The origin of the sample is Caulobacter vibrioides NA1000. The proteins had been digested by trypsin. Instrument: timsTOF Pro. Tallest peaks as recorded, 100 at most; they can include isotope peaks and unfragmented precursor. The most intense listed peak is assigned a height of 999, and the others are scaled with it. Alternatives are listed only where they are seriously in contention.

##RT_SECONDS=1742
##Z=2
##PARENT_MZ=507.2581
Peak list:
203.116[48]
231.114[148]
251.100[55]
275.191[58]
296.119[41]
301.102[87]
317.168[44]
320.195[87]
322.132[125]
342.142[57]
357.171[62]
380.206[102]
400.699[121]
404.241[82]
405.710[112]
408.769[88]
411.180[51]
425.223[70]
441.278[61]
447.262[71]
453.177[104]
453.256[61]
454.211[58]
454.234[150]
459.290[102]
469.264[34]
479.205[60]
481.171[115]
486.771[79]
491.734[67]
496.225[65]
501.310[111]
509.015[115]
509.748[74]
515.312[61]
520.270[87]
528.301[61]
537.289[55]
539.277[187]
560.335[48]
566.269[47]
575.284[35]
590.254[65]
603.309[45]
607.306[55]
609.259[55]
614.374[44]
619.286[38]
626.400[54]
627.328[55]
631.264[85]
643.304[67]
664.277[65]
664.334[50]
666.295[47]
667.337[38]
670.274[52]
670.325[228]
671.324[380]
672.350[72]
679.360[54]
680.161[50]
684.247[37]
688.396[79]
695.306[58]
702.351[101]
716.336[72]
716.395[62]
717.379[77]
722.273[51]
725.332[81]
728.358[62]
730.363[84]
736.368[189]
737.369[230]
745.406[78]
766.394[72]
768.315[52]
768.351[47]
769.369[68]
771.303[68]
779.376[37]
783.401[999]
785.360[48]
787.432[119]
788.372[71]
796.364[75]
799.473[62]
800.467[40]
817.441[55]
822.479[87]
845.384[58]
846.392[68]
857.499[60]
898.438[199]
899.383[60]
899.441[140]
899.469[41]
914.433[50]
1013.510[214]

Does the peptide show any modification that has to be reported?
No reportable modification.

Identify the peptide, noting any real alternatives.
VMIMSYAAK
Estimated confidence: 0.99
Not ruled out: nothing close

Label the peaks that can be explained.
783.401 y7; 670.325 y6; 1013.510 precursor; 539.277 y5; 231.114 b2; 453.177 int. MSYA; 725.332 b6; 796.364 b7; 914.433 y8; 203.116 a2

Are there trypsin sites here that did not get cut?
No site was missed.

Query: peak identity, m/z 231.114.
Ion b2 is the peak at m/z 231.114: the first 2 residues (VM), charge 1+.

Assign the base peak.
m/z 783.401 is labelled y7, which refers to the last 7 residues (IMSYAAK), charge 1+.

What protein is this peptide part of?
Delta-aminolevulinic acid dehydratase (CCNA_01409, A0A0H3C809), residues 194 to 202.